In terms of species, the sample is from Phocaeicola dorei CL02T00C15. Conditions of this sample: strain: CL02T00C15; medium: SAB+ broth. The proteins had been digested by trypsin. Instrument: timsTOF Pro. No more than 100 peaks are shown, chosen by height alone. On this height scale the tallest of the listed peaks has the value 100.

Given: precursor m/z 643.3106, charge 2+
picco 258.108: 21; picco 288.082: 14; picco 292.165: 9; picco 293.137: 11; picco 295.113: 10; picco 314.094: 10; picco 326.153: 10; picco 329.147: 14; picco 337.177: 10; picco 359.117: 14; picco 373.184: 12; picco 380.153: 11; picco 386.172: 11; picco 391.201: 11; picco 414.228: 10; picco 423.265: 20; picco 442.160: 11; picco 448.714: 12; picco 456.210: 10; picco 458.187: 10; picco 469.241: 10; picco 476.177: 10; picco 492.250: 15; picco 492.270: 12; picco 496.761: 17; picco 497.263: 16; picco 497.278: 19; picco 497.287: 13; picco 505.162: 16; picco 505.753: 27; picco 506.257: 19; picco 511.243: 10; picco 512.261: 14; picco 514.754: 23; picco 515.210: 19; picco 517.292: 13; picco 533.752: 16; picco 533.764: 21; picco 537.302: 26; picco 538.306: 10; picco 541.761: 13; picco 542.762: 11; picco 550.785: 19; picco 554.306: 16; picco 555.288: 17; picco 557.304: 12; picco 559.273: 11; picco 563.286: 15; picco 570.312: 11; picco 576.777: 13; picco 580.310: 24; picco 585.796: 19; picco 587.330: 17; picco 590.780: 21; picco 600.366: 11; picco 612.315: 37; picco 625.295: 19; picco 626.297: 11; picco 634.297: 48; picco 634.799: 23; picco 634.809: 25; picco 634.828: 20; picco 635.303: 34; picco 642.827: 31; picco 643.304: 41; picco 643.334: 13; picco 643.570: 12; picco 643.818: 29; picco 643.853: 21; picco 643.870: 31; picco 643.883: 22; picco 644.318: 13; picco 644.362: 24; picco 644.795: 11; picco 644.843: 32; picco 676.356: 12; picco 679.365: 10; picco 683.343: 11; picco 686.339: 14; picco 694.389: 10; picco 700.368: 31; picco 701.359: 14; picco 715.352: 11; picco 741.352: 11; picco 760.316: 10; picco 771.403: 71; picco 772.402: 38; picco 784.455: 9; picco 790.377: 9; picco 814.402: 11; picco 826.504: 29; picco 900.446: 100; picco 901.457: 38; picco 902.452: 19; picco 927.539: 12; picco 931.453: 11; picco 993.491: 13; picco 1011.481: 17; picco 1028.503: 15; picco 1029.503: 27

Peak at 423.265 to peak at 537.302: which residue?
That is a gap of 114.037, so it matches asparagine (N) (residue mass 114.043).

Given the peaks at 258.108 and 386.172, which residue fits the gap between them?
The two peaks differ by 128.064; this matches glutamine (Q), residue mass 128.059.

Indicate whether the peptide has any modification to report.
No.

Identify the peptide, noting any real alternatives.
DAAQEAYNLYK [0.99]

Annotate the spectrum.
258.108,b3
292.165,y2-H2O
329.147,internal AQE
386.172,b4
391.201,internal YNL
423.265,y3
505.753,y8-H2O²⁺
506.257,y8-H2O²⁺+i
514.754,y8²⁺
515.210,b5
537.302,y4
538.306,y4+i
541.761,y9-NH3²⁺
585.796,y10²⁺
634.297,precursor-H2O²⁺
634.799,precursor-H2O²⁺+i
635.303,precursor-H2O²⁺+2i
643.304,precursor²⁺
683.343,y5-NH3
700.368,y5
771.403,y6
772.402,y6+i
900.446,y7
901.457,y7+i
1011.481,y8-NH3
1028.503,y8

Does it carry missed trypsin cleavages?
Zero.

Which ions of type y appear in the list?
y3, y4, y5, y6, y7, y8 and y10.

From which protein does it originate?
Glutaminase (glsA, A0A6L3IPT6), residues 12 to 22.